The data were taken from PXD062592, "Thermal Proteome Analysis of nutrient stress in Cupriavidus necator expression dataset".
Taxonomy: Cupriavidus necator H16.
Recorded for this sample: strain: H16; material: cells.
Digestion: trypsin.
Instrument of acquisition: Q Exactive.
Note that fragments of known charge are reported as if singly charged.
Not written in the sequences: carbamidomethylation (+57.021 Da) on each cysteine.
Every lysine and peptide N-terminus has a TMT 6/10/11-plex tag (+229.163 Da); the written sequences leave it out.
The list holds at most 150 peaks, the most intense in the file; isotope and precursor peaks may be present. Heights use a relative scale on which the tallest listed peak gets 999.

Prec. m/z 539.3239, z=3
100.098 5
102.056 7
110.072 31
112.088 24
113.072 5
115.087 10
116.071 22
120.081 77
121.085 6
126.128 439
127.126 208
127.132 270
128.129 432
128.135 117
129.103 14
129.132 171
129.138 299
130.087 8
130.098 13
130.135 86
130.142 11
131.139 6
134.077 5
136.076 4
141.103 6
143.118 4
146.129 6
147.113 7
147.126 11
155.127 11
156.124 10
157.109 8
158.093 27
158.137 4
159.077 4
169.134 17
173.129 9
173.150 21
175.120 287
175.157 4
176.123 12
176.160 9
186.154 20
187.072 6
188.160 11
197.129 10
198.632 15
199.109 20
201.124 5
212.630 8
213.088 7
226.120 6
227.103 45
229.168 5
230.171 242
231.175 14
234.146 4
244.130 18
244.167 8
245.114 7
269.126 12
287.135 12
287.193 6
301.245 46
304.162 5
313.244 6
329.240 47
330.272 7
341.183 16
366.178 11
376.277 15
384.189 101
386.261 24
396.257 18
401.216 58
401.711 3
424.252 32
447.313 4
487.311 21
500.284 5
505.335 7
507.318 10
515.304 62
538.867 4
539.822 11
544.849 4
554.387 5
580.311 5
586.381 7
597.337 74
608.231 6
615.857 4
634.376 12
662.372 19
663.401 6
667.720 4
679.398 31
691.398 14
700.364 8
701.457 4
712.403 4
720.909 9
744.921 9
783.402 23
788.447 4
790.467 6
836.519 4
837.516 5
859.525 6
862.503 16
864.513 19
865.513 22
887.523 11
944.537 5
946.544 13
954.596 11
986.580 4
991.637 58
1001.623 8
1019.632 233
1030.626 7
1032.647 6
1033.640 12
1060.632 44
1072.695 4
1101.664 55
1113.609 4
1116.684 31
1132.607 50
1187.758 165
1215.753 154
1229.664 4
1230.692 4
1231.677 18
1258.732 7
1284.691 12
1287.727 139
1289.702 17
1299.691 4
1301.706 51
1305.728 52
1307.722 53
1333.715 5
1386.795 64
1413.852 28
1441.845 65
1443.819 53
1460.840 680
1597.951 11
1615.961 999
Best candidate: VGEFKPVPER (99%)
Modifications: only the fixed ones
Molecular formula: C69[13C]8H124N16[15N]2O19
Backbone bonds with an ion: 9 of 9
Protein's organism: Cupriavidus necator
Neutral mass: 1614.950 Da
Residues the ladder does not order: none
Peak assignments: {"175.120": "y1", "304.162": "y2", "401.216": "y3", "500.284": "y4", "597.337": "y5", "954.596": "y6", "1101.664": "y7", "615.857": "y8²⁺", "1287.727": "y9", "329.240": "b1", "386.261": "b2", "515.304": "b3", "662.372": "b4", "1019.632": "b5", "1116.684": "b6", "1215.753": "b7", "1441.845": "b9", "157.109": "y1-H2O", "158.093": "y1-NH3", "287.135": "y2-NH3", "384.189": "y3-NH3", "580.311": "y5-NH3", "1001.623": "b5-H2O", "301.245": "a1", "487.311": "a3", "634.376": "a4", "991.637": "a5", "1187.758": "a7", "1413.852": "a9", "1615.961": "prec", "554.387": "KPV internal", "691.398": "GEFK internal", "701.457": "FKPV internal", "102.056": "imm E", "112.088": "imm R-NH3", "120.081": "imm F", "230.171": "whole tag", "126.128": "reporter", "127.126": "reporter", "127.132": "reporter", "128.129": "reporter", "128.135": "reporter", "129.132": "reporter", "129.138": "reporter", "130.135": "reporter", "130.142": "reporter", "131.139": "reporter", "121.085": "imm F 13C", "176.123": "y1 13C", "231.175": "whole tag 13C"}